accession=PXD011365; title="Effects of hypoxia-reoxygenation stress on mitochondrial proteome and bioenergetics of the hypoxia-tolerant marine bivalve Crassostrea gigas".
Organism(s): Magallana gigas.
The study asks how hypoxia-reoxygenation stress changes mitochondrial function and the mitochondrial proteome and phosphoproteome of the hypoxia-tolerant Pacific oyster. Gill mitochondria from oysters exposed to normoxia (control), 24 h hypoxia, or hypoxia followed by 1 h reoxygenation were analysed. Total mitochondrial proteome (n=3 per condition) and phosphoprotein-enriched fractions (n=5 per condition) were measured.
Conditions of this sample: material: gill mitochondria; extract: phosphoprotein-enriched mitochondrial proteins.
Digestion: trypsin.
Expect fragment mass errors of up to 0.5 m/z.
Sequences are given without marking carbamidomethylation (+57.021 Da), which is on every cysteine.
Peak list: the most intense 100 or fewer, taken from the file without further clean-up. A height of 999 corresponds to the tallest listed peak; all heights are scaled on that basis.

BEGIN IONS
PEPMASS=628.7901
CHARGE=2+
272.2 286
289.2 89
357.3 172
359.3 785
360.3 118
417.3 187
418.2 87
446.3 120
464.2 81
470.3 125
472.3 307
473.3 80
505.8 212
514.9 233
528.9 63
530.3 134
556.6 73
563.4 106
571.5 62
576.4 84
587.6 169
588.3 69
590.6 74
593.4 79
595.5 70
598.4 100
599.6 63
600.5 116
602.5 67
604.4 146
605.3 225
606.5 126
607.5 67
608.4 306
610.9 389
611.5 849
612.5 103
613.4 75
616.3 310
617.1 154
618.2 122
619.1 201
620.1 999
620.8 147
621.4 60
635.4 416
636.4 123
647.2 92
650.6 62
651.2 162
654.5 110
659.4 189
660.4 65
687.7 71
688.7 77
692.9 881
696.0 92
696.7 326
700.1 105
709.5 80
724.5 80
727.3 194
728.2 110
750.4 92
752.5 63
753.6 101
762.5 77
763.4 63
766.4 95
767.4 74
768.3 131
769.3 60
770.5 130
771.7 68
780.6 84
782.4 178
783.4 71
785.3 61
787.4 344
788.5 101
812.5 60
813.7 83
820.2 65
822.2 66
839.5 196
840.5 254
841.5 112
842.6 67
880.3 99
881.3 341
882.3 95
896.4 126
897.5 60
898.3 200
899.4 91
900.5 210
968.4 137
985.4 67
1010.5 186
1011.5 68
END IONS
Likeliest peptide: MDNGGFYISPR (very high)
PTMs: none; Molecular formula: C55H81N15O17S; Calculated monoisotopic mass: 1255.5656 Da; Matched intensity: 34%; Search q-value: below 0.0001; Measured neutral mass: 1255.566 Da; Order not shown by the fragments: P10-R11
Fragment ions: 272.2 = y2, 359.3 = y3, 472.3 = y4, 635.4 = y5, 782.4 = y6, 839.5 = y7, 896.4 = y8, 1010.5 = y9, 505.8 = y9^2, 563.4 = y10^2, 785.3 = b7, 898.3 = b8, 985.4 = b9, 768.3 = b7-NH3, 881.3 = b8-NH3, 968.4 = b9-NH3, 620.1 = prec-H2O^2, 360.3 = y3 isotope, 473.3 = y4 isotope, 636.4 = y5 isotope, 769.3 = b7-NH3 isotope, 783.4 = y6 isotope, 882.3 = b8-NH3 isotope, 897.5 = y8 isotope, 899.4 = b8 isotope, 1011.5 = y9 isotope